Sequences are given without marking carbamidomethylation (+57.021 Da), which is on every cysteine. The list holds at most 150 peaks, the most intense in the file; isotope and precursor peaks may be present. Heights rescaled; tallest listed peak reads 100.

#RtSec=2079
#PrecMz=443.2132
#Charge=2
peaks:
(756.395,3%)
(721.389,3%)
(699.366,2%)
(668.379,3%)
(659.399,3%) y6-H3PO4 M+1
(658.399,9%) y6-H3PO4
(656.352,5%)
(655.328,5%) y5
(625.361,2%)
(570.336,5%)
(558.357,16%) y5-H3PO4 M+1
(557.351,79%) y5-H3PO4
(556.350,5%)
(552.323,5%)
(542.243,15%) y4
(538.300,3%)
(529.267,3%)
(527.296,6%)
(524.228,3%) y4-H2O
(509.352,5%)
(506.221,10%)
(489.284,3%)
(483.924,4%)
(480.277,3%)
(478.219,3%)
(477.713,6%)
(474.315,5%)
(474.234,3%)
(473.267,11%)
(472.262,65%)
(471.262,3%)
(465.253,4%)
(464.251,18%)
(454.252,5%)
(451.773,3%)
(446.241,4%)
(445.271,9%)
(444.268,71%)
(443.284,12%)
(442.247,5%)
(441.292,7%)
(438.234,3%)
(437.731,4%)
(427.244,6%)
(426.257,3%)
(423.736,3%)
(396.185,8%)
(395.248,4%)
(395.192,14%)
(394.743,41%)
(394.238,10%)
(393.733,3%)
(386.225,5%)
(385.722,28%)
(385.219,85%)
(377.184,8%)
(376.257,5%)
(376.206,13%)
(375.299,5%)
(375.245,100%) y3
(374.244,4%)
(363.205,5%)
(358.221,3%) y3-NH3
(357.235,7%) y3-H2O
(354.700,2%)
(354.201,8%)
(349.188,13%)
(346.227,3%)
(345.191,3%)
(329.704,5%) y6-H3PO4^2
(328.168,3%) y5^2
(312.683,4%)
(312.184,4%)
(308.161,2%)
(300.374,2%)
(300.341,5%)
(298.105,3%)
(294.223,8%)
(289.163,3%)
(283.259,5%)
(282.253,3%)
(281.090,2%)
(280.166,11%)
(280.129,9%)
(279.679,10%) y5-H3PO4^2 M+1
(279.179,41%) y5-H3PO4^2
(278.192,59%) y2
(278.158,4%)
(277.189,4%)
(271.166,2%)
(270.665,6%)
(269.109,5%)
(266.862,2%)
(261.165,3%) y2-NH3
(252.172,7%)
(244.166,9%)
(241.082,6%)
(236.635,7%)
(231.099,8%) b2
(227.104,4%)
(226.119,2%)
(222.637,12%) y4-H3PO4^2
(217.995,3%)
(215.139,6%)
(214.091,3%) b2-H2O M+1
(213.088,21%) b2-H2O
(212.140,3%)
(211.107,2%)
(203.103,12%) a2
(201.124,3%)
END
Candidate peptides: {"ETLS[Phospho]PPR[Label:13C(6)]": "99%"}
PTMs: phosphorylation on S4 and a heavy SILAC label on R7; Molecular formula: C28[13C]6H59N10O15P; Error: +2.1 ppm; Explained intensity: 36%; Backbone bonds with an ion: 4 of 6; Organism: Homo sapiens; Observed mass: 884.412 Da; Order not shown by the fragments: E1-T2, P6-R7

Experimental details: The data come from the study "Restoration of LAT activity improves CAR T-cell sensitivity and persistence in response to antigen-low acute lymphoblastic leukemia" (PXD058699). Sample: Homo sapiens. SDS/TCEP lysis, SP3 digestion with Lys-C/trypsin, TiO2 then Fe-NTA phosphopeptide enrichment, high-pH C18 fractionation into 12 concatenated fractions; SILAC (light/medium/heavy) analysed on Q Exactive HF-X. The sample: strain: Jurkat (CD22BBz CAR clone) co-incubated with NALM6; material: cells; time: 15 min co-incubation; extract: phosphopeptides (TiO2 and Fe-NTA enrichment); fraction: high pH fraction 6. The protease here was trypsin. Acquisition: HCD on Q Exactive HF-X.